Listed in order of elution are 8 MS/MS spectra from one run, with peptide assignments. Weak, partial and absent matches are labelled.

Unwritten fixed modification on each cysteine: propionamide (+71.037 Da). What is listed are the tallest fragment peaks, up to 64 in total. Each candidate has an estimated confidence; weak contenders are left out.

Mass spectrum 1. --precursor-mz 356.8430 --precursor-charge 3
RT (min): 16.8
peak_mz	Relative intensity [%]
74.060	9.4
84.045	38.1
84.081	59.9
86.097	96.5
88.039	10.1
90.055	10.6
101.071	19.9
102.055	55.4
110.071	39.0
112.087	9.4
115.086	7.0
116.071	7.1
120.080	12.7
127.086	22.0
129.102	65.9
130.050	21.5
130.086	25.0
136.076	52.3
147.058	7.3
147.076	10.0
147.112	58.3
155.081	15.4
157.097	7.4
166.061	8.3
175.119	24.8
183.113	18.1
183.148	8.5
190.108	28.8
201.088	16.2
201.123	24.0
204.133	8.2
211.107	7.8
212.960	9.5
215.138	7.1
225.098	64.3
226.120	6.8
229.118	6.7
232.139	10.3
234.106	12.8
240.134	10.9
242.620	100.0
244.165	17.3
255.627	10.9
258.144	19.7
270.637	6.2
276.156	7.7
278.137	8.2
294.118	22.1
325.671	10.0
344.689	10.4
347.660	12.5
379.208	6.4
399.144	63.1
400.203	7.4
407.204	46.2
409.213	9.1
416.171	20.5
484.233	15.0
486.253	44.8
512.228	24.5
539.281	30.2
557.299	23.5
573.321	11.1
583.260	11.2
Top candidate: SHCIAEVE[Dehydrated]K
Match probability: 55%
Next best: SHCIAE[Dehydrated]VEK, probability 35%
Protein: Albumin (ALB, P02769)
Position in protein: 310-318
Measured neutral mass: 1067.507 Da
Marked peaks for the first candidate: immonium L/I at 86.097, y1-H2O at 129.102, b2 at 225.098, b3 at 399.144, immonium K-NH3 at 84.081, y1 at 147.112, immonium E at 102.055, y4 at 486.253, immonium H at 110.071, immonium E-H2O at 84.045, y5-H2O at 539.281, y1-NH3 at 130.086, b4 at 512.228, y2 at 258.144, a4 at 484.233, b5 at 583.260, y2-H2O at 240.134, y1²⁺ at 74.060, y5-NH3²⁺ at 270.637

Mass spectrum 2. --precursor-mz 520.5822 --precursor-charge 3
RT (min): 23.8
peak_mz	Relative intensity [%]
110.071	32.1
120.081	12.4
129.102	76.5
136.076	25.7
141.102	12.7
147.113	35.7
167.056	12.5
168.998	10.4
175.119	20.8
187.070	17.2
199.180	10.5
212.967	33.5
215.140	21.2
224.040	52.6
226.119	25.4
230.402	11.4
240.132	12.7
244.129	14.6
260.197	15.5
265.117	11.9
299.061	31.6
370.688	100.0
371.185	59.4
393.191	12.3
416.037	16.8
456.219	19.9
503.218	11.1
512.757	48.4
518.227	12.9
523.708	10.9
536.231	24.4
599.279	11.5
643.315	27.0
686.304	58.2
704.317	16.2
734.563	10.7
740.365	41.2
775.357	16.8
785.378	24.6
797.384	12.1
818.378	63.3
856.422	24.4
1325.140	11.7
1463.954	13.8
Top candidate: DKYEPAAVSE[Methyl]HGDK
Match probability: 90%
Next best: none close
Modified residues: methylation on E10
Explained intensity: 43%
Protein: Sodium/potassium-transporting ATPase subunit alpha-1 (ATP1A1, Q08DA1)
Position in protein: 8-21
Measured neutral mass: 1558.725 Da
Marked peaks: y1-H2O at 129.102, y6 at 686.304, y10²⁺ at 512.757, y1 at 147.113, immonium H at 110.071, immonium Y at 136.076, b2-H2O at 226.119, y7 at 785.378, b4 at 536.231, y8 at 856.422, y4 at 456.219, b7 at 775.357, b6 at 704.317, b2 at 244.129, b4-H2O at 518.227, int. PAA at 240.132, y7²⁺ at 393.191, y5 at 599.279

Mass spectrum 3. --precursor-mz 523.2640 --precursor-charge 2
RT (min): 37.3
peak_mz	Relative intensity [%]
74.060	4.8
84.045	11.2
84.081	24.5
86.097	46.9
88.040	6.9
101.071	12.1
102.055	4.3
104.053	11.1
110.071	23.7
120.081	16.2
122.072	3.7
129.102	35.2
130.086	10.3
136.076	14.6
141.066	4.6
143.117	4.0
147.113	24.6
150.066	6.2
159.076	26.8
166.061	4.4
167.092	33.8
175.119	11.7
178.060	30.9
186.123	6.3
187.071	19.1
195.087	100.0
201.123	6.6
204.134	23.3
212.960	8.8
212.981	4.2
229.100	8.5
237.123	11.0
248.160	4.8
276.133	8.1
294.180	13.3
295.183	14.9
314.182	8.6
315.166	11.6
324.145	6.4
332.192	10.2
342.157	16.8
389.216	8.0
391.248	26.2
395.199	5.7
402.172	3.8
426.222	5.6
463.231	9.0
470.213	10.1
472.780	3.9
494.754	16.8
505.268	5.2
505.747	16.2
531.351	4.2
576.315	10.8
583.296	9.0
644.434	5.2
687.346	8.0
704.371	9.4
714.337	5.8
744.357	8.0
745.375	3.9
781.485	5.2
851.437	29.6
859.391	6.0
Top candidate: GHFQLMQGK
Match probability: 99%
Next best: none close
Modified residues: none
Explained intensity: 65%
Protein: Isovaleryl-CoA dehydrogenase, mitochondrial (IVD, Q3SZI8)
Position in protein: 320-328
Measured neutral mass: 1044.513 Da
Marked peaks: b2 at 195.087, immonium L/I at 86.097, y1-H2O at 129.102, a2 at 167.092, y7 at 851.437, y1 at 147.113, immonium K-NH3 at 84.081, immonium H at 110.071, y2 at 204.134, b3 at 342.157, y8²⁺ at 494.754, immonium F at 120.081, immonium Q at 101.071, y3-NH3 at 315.166, immonium Q-NH3 at 84.045, immonium M at 104.053, y5 at 576.315, y1-NH3 at 130.086, y3 at 332.192, b4 at 470.213, y6 at 704.371, y4 at 463.231, b5 at 583.296, y3-H2O at 314.182, int. FQ at 276.133, int. FQL at 389.216, y6-NH3 at 687.346, b3-H2O at 324.145, y2-H2O at 186.123, b6 at 714.337, y7²⁺ at 426.222

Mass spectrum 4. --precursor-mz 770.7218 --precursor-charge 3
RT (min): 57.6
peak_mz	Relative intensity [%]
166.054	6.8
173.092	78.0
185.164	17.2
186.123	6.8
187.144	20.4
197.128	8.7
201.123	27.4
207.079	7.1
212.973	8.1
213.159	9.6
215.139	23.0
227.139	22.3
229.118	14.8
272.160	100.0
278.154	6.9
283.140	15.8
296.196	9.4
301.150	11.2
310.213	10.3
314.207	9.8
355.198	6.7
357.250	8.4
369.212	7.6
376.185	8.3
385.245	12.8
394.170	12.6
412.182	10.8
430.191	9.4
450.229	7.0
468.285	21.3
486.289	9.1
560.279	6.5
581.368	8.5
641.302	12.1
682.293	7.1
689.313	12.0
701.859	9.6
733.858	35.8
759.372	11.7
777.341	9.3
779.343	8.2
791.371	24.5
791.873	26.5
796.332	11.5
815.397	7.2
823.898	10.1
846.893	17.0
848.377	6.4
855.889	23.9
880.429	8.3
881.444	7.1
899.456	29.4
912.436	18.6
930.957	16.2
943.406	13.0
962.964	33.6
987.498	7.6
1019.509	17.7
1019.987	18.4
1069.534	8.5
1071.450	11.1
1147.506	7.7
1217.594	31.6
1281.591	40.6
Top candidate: TAVITIEN[Deamidated]GKPIQFNEQM[Oxidation]MK via the M+1 peak
Match probability: 90%
Next best: none close
Modified residues: deamidation on N8 and oxidation on M18
Explained intensity: 72%
Protein: Kynurenine/alpha-aminoadipate aminotransferase, mitochondrial (AADAT, Q5E9N4)
Position in protein: 50-69
Measured neutral mass: 2309.144 Da (M+1 peak)
Marked peaks: b3 at 272.160, b2 at 173.092, y10 at 1281.591, y12²⁺ at 733.858, y16²⁺ at 962.964, y10-CH4SO at 1217.594, y13²⁺ isotope at 791.873, y13²⁺ at 791.371, y14²⁺ at 855.889, int. IT at 215.139, b5-H2O at 468.285, int. IT-CO at 187.144, y15²⁺ at 912.436, y17²⁺ at 1019.509, int. VI-CO at 185.164, y14-H2O²⁺ at 846.893, y16-CH4SO²⁺ at 930.957, y7 at 943.406, b4 at 385.245, y10²⁺ at 641.302, y13-CH4SO²⁺ at 759.372, y6 at 796.332, int. N[Deamidated]GK at 301.150, y8 at 1071.450, y14-CH4SO²⁺ at 823.898, int. VIT at 314.207, int. VI at 213.159, y12-CH4SO²⁺ at 701.859, int. EN[Deamidated]GK at 430.191, int. VIT-H2O at 296.196, b5 at 486.289, int. IT-H2O at 197.128, b6-H2O at 581.368, a4 at 357.250, y17-CH4SO²⁺ at 987.498, y5 at 682.293, y2 at 278.154, int. GK at 186.123

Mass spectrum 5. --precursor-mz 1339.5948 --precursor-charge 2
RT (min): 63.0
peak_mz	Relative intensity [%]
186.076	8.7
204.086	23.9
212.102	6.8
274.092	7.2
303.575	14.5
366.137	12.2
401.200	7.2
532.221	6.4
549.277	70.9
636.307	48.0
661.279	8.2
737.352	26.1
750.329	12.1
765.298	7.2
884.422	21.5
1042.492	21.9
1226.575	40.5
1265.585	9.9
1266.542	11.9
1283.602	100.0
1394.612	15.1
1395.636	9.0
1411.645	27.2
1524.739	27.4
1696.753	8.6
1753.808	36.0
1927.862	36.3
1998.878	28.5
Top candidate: FDSSLEACGGDLQGPSGTFTSPNYR via the M+1 peak
Match probability: 99%
Next best: none close
Modified residues: only the fixed ones
Explained intensity: 81%
Protein: Cubilin (CUBN, F1MKV7)
Position in protein: 2442-2466
Measured neutral mass: 2677.175 Da (M+1 peak)
Marked peaks: y12 at 1283.602, y4 at 549.277, y5 at 636.307, y11 at 1226.575, y18 at 1927.862, y17 at 1753.808, y19 at 1998.878, y14 at 1524.739, y13 at 1411.645, y6 at 737.352, y9 at 1042.492, y7 at 884.422, b7 at 750.329, b12 at 1266.542, b6-H2O at 661.279, int. SLEA at 401.200, int. PN at 212.102

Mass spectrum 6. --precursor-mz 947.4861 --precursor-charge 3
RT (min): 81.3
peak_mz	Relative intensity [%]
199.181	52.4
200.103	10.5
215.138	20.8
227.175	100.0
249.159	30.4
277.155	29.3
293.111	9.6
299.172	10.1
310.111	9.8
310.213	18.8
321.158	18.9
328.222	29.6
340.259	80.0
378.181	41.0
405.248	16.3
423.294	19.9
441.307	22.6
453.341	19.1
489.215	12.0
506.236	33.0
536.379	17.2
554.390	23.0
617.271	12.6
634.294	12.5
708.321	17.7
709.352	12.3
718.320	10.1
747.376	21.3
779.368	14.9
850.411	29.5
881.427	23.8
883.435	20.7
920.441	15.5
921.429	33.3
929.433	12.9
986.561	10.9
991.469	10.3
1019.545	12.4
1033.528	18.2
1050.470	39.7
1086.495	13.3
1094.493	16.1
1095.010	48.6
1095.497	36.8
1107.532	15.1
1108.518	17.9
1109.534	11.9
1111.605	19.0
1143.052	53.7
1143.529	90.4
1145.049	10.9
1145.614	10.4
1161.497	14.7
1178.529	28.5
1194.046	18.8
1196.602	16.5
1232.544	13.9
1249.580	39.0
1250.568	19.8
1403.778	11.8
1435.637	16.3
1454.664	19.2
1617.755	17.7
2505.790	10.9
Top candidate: LILITPPPLCEAAWAQECLQQGCK via the M+2 peak
Match probability: 99%
Next best: none close
Modified residues: only the fixed ones
Explained intensity: 51%
Protein: Isoamyl acetate-hydrolyzing esterase 1 homolog (IAH1, Q3SZ16)
Position in protein: 128-151
Measured neutral mass: 2839.436 Da (M+2 peak)
Marked peaks: b2 at 227.175, b3 at 340.259, a2 at 199.181, y3 at 378.181, y8 at 1050.470, y10 at 1249.580, y7 at 921.429, y4 at 506.236, int. LIT at 328.222, y9 at 1178.529, b5 at 554.390, int. ILIT at 441.307, y6 at 747.376, int. IT at 215.138, b4 at 453.341, y2 at 321.158, int. LIT-H2O at 310.213, b5-H2O at 536.379, y11 at 1435.637, int. PPPL at 405.248, y18²⁺ at 1094.493, y9-NH3 at 1161.497, y10-NH3 at 1232.544, y5-NH3 at 617.271, y5 at 634.294, y4-NH3 at 489.215, b13 at 1403.778, int. AQ at 200.103, y11²⁺ at 718.320

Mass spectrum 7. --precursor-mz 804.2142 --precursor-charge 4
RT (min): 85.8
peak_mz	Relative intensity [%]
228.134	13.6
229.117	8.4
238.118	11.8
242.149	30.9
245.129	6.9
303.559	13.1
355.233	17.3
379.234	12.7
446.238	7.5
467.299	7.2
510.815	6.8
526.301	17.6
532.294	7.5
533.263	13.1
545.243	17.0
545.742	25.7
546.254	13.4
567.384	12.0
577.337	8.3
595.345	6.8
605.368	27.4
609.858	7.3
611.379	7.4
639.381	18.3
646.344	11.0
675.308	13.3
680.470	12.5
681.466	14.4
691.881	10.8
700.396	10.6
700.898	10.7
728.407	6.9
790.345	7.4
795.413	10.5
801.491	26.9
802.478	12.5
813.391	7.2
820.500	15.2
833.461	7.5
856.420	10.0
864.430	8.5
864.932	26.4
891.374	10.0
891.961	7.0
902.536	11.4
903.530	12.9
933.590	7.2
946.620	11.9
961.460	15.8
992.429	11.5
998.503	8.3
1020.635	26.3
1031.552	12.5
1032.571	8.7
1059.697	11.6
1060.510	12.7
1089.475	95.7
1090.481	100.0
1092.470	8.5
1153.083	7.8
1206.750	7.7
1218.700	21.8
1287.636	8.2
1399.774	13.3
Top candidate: RPGPLLSVLSPTPLSSPLPGTLETPVPTFLK via the M+2 peak
Match probability: 90%
Next best: none close
Modified residues: none
Explained intensity: 19%
Protein: Nestin (NES, A0AAA9SDR8)
Position in protein: 343-373
Measured neutral mass: 3212.828 Da (M+2 peak)
Marked peaks: y5 at 605.368, y7 at 801.491, b10 at 1020.635, b8 at 820.500, y13 at 1399.774, y8 at 902.536, y13-NH3²⁺ at 691.881, y13²⁺ isotope at 700.898, y13²⁺ at 700.396, b12²⁺ at 609.858, b9 at 933.590, b9²⁺ at 467.299, b10²⁺ at 510.815, int. PLSSPL at 595.345

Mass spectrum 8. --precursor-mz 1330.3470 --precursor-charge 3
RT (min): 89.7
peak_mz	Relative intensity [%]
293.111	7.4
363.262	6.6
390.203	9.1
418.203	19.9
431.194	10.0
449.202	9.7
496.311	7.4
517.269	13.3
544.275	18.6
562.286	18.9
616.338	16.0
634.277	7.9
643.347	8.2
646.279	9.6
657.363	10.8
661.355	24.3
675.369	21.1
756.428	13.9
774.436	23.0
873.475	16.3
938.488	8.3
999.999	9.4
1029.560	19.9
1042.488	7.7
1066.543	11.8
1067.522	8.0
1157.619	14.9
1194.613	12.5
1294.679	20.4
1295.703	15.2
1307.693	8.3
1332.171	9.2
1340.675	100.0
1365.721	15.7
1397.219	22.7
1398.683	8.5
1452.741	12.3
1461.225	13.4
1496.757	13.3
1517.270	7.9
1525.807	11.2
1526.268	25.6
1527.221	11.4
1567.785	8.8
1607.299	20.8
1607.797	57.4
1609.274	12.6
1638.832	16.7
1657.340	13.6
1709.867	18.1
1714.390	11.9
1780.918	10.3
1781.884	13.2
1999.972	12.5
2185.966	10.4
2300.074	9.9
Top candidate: LTAFELVYEQIPATLIADSMAAAAMAHQGVSAVVVGADR via the M+2 peak
Match probability: 95%
Next best: none close
Modified residues: none
Explained intensity: 70%
Protein: Methylthioribose-1-phosphate isomerase (MRI1, Q2NL31)
Position in protein: 211-249
Measured neutral mass: 3988.019 Da (M+2 peak)
Marked peaks: y28²⁺ at 1340.675, y32²⁺ isotope at 1607.797, b7 at 774.436, y29²⁺ at 1397.219, b6 at 675.369, y32²⁺ at 1607.299, y13 at 1294.679, y11 at 1029.560, y4 at 418.203, b5 at 562.286, b5-H2O at 544.275, y18 at 1709.867, y17 at 1638.832, y9 at 873.475, y6 at 616.338, y14 at 1365.721, y12 at 1157.619, b7-H2O at 756.428, y15 at 1496.757, y5 at 517.269, b10 at 1194.613, y30-NH3²⁺ at 1452.741, b9 at 1066.543, b6-H2O at 657.363, y19 at 1780.918, int. TAFE at 449.202, y21²⁺ at 999.999, y28-NH3²⁺ at 1332.171, int. FEL at 390.203, y16 at 1567.785, b11 at 1307.693, y31-NH3²⁺ at 1517.270, int. PATLI at 496.311, int. YE at 293.111

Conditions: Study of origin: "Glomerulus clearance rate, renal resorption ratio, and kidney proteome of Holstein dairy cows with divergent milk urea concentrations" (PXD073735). The sample analysed here came from Bos taurus. The sample: strain: German Holstein; material: kidney cortex and medulla; medium: total mixed ration, 15% crude protein. Protease for the digest: trypsin. The instrument was Q Exactive HF.